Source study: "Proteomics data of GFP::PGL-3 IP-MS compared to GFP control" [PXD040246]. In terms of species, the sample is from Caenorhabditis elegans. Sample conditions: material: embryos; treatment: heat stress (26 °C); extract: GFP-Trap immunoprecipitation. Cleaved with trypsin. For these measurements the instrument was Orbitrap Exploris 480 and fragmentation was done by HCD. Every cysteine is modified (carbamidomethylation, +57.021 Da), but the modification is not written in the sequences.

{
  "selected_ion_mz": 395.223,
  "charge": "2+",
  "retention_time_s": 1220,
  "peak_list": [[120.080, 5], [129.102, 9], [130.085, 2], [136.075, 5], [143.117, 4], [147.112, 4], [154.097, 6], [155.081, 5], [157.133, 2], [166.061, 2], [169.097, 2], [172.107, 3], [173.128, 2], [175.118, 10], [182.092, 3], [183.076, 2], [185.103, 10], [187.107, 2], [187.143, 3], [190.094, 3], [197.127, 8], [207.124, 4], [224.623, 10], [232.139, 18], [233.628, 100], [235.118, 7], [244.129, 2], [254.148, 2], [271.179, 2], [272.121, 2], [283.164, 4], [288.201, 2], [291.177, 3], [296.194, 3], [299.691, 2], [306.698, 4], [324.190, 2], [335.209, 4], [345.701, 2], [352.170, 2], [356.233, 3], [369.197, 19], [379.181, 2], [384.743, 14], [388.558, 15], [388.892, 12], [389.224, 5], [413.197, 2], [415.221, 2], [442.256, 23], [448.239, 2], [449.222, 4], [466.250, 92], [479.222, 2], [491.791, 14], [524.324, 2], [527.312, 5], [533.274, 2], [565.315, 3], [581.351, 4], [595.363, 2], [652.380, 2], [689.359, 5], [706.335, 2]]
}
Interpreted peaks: 175.118 -> y1, 232.139 -> y2, 369.197 -> y3, 466.250 -> y4, 233.628 -> y4^2+, 565.315 -> y5, 283.164 -> y5^2+, 324.190 -> b3, 352.170 -> y3-NH3, 448.239 -> y4-H2O, 449.222 -> y4-NH3, 197.127 -> a2, 296.194 -> a3, 207.124 -> internal PH-CO, 235.118 -> internal PH
Proposed peptide: [Gln->pyro-Glu]-QLVPHGR
Probability correct: 98%
Bond coverage: 5 of 6 | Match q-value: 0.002 | Protein match: Structural maintenance of chromosomes protein 3 (smc-3, B2FDA8) | Taxon: Caenorhabditis elegans | Measured neutral mass: 788.431 Da